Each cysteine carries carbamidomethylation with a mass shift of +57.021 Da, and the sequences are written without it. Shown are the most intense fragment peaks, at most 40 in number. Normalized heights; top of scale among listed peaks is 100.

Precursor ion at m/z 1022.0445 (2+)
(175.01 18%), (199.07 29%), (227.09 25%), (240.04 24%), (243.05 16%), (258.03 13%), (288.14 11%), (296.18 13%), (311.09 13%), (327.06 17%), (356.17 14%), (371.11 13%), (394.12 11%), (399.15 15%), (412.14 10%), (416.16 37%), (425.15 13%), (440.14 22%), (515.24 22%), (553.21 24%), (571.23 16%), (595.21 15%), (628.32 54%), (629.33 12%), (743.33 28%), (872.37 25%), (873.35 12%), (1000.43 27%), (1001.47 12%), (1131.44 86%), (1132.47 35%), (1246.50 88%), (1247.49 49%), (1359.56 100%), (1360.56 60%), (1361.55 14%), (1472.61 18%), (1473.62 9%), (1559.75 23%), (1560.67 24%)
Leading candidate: ILEQSILDMQEDLVQLR
Conf.: 0.99
Next best: none
Modified residues: none
Chemical formula: C88H151N23O30S
Precursor mass error: +1.3 ppm
Intensity explained: 82%
From protein: Phage shock protein A, PspA (Tery_4081, Q10XD4)
Location: 28-44
Precursor neutral mass: 2042.074 Da
Fragment matches:
175.01: y1
288.14: y2
416.16: y3
515.24: y4
628.32: y5
743.33: y6
872.37: y7
1000.43: y8
1131.44: y9
1246.50: y10
1359.56: y11
1472.61: y12
1559.75: y13
227.09: b2
356.17: b3
571.23: b5
399.15: y3-NH3
553.21: b5-H2O
199.07: a2
629.33: y5 M+1
873.35: y7 M+1
1001.47: y8 M+1
1132.47: y9 M+1
1247.49: y10 M+1
1360.56: y11 M+1
1473.62: y12 M+1
1560.67: y13 M+1

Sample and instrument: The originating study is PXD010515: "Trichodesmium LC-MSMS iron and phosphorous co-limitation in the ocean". The specimen is from Trichodesmium erythraeum IMS101. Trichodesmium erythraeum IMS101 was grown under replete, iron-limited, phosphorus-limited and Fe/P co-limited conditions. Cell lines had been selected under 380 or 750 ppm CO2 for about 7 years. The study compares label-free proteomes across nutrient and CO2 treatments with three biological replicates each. Experimental condition: strain: IMS101. The protease here was trypsin. Recorded on Orbitrap Fusion. MS2 resolution: low (0.5 m/z tolerance).